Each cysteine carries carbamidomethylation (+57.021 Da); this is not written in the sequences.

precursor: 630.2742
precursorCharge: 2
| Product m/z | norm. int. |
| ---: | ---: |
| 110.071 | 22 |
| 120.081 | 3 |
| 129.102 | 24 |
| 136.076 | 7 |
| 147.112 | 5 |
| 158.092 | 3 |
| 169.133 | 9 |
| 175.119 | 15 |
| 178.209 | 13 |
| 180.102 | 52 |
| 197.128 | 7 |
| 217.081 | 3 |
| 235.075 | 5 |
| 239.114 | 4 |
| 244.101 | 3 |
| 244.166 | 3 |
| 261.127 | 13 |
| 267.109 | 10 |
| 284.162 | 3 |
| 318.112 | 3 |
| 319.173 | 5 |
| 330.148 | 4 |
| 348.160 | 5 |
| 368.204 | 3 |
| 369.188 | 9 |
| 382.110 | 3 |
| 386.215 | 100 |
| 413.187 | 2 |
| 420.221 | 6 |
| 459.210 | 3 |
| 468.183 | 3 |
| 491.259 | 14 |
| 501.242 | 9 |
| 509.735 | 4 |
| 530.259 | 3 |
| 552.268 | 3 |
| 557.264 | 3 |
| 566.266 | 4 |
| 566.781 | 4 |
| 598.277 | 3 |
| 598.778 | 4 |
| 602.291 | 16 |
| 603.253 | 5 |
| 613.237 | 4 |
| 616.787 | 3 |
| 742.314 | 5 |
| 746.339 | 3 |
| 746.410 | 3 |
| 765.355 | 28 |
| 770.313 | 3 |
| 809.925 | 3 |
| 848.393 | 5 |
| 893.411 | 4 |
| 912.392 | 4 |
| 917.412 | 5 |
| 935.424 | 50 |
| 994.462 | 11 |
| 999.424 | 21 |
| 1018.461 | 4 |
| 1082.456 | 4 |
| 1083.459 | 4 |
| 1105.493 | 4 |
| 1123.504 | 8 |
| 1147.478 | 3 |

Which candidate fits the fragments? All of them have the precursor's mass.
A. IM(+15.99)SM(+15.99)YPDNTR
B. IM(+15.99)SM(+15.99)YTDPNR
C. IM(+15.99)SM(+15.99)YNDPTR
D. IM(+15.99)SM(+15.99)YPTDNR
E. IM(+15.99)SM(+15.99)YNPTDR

B.

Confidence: confident, 99%
Fragment assignments:
136.076: immonium Y
158.092: y1-NH3+
175.119: y1+
197.128: b2-CH4SO+
261.127: b2+
284.162: b3-CH4SO+
330.148: b3-H2O+
348.160: b3+
368.204: y3-H2O+
369.188: y3-NH3+
382.110: int. M(+15.99)SM(+15.99)
386.215: y3+
501.242: y4+
598.277: parent-CH4SO++
598.778: parent-CH4SO++ isotope
602.291: y5+
765.355: y6+
848.393: y7-CH4SO+
912.392: y7+
935.424: y8-CH4SO+
999.424: y8+
1082.456: y9-CH4SO+
1083.459: y9-CH4SO+ isotope